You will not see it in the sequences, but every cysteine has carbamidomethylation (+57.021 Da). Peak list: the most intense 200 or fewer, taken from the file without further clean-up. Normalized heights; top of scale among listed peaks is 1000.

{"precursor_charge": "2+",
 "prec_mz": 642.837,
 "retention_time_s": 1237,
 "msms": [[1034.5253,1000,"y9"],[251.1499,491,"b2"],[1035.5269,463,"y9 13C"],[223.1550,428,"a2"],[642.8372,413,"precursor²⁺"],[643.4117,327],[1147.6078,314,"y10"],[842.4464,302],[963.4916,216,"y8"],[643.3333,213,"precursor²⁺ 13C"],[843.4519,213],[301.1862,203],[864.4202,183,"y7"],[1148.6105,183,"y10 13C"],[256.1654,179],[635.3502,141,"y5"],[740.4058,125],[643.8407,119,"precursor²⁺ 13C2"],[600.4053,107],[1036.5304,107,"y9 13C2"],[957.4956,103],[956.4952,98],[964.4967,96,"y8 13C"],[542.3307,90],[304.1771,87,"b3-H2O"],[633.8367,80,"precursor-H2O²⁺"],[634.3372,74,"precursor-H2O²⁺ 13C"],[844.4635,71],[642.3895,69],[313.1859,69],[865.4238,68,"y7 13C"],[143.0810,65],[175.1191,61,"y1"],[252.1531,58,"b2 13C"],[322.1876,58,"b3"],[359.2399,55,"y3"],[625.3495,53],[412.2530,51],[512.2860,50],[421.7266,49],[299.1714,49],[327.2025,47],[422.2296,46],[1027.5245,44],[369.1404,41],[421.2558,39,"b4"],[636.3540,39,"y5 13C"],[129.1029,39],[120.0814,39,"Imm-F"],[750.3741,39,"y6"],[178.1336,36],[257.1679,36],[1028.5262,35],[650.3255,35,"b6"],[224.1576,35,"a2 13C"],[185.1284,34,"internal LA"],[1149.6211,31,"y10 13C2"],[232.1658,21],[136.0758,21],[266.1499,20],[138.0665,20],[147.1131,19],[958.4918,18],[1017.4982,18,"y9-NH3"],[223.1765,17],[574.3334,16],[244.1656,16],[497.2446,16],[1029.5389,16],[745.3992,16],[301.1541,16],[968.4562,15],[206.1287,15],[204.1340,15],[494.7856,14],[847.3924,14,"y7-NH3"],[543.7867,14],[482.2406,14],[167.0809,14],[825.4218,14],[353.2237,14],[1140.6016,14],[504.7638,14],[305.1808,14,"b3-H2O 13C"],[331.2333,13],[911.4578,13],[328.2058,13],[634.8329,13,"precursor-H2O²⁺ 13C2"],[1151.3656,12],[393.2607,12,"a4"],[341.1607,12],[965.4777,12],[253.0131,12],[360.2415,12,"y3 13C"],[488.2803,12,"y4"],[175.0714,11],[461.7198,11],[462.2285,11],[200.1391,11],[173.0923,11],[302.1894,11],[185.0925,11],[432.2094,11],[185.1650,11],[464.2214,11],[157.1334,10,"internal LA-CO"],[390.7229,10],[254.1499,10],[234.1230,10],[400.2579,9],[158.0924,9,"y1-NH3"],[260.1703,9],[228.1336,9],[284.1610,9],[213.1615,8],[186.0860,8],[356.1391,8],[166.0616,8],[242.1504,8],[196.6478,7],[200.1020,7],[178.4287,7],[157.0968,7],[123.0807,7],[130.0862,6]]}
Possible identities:
* HLAVNDFELAR (near certain)
Formula: C57H89N17O17; Explained intensity: 61%; Species: Homo sapiens

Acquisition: The sample derives from Homo sapiens. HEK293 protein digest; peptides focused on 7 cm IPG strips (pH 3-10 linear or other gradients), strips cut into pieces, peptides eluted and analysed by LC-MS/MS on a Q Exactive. Recorded for this sample: run type: fraction series; strain: HEK293; material: cells; fraction: 08. Which fragmentation method? HCD.